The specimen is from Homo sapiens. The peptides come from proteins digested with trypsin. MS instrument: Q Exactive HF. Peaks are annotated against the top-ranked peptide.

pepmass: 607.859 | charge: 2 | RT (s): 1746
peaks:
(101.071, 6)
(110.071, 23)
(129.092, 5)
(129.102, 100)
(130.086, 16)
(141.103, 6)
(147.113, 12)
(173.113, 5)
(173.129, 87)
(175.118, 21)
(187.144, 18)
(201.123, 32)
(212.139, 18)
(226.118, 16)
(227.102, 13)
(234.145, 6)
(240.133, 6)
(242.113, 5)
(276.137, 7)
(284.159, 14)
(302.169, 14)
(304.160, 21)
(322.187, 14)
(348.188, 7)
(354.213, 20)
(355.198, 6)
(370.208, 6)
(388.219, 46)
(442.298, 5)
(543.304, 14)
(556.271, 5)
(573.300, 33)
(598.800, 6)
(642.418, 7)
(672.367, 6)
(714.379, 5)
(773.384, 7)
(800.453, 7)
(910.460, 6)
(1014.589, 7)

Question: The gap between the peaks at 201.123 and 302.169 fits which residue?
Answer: Observed difference: 101.046. Matching residue: threonine (T). Residue mass: 101.048.

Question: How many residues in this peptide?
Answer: The peptide has 11 residues.

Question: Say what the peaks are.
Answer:
* 101.071 = Q immonium
* 173.129 = a2
* 201.123 = b2
* 284.159 = b3-H2O
* 302.169 = b3
* 348.188 = y3
* 354.213 = internal PQK
* 442.298 = internal VTIK
* 556.271 = y5-NH3
* 573.300 = y5
* 642.418 = b6
* 672.367 = y6
* 800.453 = y7
* 1014.589 = y9

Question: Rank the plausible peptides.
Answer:
  TVTIKVPQKNS - very strong, 98%

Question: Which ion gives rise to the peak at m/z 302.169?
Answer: The ion b3 gives the peak at m/z 302.169; it corresponds to the first 3 residues (TVT), charge 1+.

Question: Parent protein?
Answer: Aldehyde dehydrogenase X, mitochondrial (ALDH1B1, P30837), residues 507 to 517.

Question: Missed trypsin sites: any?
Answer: Missed cleavages: 2; C-terminal to K5 and K9.

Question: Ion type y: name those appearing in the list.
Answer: y3, y5, y6, y7 and y9.